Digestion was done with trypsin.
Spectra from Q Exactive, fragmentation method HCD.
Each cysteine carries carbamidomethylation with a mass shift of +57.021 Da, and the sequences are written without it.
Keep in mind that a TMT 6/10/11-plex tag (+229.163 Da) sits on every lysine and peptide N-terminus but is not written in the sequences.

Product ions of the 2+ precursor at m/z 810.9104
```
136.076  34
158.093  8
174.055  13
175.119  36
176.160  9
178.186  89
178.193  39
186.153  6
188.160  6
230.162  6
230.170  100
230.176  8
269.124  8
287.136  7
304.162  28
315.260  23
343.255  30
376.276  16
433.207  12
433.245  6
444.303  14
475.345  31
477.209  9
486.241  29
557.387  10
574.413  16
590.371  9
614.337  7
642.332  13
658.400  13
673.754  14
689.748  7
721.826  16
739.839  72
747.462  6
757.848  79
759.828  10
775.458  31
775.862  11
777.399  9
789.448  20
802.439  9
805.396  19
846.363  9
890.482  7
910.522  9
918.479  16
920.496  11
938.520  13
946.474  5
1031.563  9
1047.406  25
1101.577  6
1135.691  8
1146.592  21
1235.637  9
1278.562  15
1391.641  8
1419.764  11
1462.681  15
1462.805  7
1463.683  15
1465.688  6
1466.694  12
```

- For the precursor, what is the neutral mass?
  It comes to 1619.806 Da, via (m/z − 1.00728) × 2.

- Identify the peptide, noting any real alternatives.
  LTLW[Dioxidation]YYSEER
Estimated probability: 90%

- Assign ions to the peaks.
  230.17 whole tag; 175.12 y1; 136.08 Y immonium; 775.46 b4; 343.26 b1; 304.16 y2; 1047.41 y7-NH3; 315.26 a1; 1278.56 y9; 444.30 b2; 938.52 b5; 433.21 y3; 557.39 b3; 910.52 a5; 846.36 y6; 158.09 y1-NH3; 287.14 y2-NH3; 747.46 a4; 1101.58 b6

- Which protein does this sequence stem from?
  Extended synaptotagmin-1 (ESYT1, Q9BSJ8), residues 977 to 986.

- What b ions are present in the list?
  b1, b2, b3, b4, b5 and b6.

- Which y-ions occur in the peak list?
  y1, y2, y3, y6 and y9.

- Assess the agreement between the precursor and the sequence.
  We calculate m/z 810.9090, so the error is +1.7 ppm.